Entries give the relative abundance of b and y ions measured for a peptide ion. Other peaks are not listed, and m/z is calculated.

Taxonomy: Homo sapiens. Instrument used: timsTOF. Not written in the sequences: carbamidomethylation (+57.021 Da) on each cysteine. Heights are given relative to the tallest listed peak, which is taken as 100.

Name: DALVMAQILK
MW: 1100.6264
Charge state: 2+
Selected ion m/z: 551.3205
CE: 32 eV
# M/Z|Abund|Annotation
260.1969|47|y2
300.1554|100|b3
373.2809|41|y3
501.3395|32|y4
530.2643|11|b5
572.3766|38|y5
601.3014|31|b6
703.4171|49|y6
802.4855|35|y7
915.5696|28|y8
//

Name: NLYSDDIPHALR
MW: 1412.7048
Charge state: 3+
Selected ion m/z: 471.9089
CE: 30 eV
# M/Z|Abund|Annotation
297.1795|25|y5^2
359.2401|23|y3
496.2990|24|y4
512.2645|37|y9^2
593.3518|100|y5
706.4359|37|y6
821.4628|18|y7
936.4897|37|y8
1023.5218|21|y9
1186.5851|12|y10
//

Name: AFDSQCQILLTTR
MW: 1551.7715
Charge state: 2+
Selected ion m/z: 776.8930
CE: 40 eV
# M/Z|Abund|Annotation
276.1666|41|y2
334.1397|68|b3
377.2143|51|y3
490.2984|6|y4
549.2303|44|b5
603.3824|100|y5
709.2610|47|b6
716.4665|70|y6
844.5251|18|y7
950.4036|25|b8
1004.5557|62|y8
1219.6464|54|y10
//

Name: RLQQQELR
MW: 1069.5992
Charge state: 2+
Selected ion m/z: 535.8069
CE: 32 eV
# M/Z|Abund|Annotation
288.2030|42|y2
398.2510|100|b3
526.3096|31|b4
545.3042|50|y4
654.3682|36|b5
673.3628|35|y5
783.4108|24|b6
801.4213|47|y6
896.4948|35|b7
914.5054|30|y7
//

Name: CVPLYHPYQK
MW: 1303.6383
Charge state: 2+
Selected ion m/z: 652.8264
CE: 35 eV
# M/Z|Abund|Annotation
260.1064|73|b2
438.2347|87|y3
535.2875|95|y4
633.3065|9|b5
672.3464|54|y5
835.4097|56|y6
948.4938|30|y7
1045.5465|100|y8
1144.6150|43|y9
//

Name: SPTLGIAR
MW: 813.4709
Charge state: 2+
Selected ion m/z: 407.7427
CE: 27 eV
# M/Z|Abund|Annotation
359.2401|26|y3
416.2616|100|y4
529.3456|71|y5
569.3293|55|b6
630.3933|57|y6
727.4461|52|y7
//

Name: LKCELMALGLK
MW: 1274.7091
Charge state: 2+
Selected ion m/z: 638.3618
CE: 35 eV
# M/Z|Abund|Annotation
242.1863|6|b2
317.2183|19|y3
402.2169|100|b3
430.3024|37|y4
501.3395|32|y5
632.3800|17|y6
745.4641|57|y7
874.5067|46|y8
1016.5267|19|b9
1034.5374|63|y9
1162.6323|6|y10
//

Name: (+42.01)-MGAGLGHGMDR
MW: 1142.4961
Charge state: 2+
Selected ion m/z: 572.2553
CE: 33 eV
# M/Z|Abund|Annotation
231.0798|64|b2
302.1169|50|b3
359.1384|30|b4
421.1864|35|y3
472.2224|29|b5
478.2079|53|y4
529.2439|32|b6
615.2668|50|y5
666.3028|43|b7
672.2882|100|y6
723.3243|19|b8
785.3723|75|y7
842.3937|66|y8
854.3647|15|b9
913.4308|34|y9
969.3917|5|b10
970.4523|13|y10
//